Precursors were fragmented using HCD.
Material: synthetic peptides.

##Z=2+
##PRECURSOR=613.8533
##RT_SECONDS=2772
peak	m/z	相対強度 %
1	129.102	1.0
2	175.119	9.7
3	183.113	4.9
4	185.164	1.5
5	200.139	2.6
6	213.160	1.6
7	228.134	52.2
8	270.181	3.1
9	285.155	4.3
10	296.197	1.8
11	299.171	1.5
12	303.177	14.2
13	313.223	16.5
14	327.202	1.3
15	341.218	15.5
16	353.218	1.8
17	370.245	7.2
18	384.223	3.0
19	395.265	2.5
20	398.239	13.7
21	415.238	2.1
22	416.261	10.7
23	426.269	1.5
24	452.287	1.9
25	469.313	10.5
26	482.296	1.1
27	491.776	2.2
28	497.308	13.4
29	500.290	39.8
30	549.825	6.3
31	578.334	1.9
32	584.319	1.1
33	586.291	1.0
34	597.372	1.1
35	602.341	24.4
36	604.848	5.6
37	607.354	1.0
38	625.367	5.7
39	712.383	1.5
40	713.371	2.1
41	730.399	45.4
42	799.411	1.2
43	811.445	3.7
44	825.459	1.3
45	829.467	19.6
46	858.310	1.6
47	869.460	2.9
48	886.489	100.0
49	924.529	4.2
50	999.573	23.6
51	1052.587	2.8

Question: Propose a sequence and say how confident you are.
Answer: AGVLGVQWLQR
Certainty: 99%

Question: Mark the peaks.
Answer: y1 (175.119) | y2 (303.177) | y3 (416.261) | y4 (602.341) | y5 (730.399) | y6 (829.467) | y6^2+ (415.238) | y7 (886.489) | y8 (999.573) | y8^2+ (500.290) | y9^2+ (549.825) | y10^2+ (578.334) | b3 (228.134) | b4 (341.218) | b5 (398.239) | b6 (497.308) | b7 (625.367) | b8 (811.445) | b9 (924.529) | b10 (1052.587) | y5-NH3 (713.371) | y7-NH3 (869.460) | y8-NH3^2+ (491.776) | b7-H2O (607.354) | a3 (200.139) | a4 (313.223) | a5 (370.245) | a6 (469.313) | a7 (597.372) | prec-H2O^2+ (604.848) | VL-CO internal (185.164) | VL internal (213.160) | GVL internal (270.181) | GVQ internal (285.155) | GVLG internal (327.202)

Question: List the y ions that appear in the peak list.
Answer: y1, y2, y3, y4, y5, y6, y7, y8, y9 and y10.

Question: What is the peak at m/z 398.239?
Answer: m/z: 398.239 | Ion: b5 | Description: the first 5 residues (AGVLG), charge 1+

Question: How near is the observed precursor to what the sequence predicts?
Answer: Error -0.9 ppm vs. calculated m/z 613.8538.

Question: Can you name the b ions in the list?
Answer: b3, b4, b5, b6, b7, b8, b9 and b10.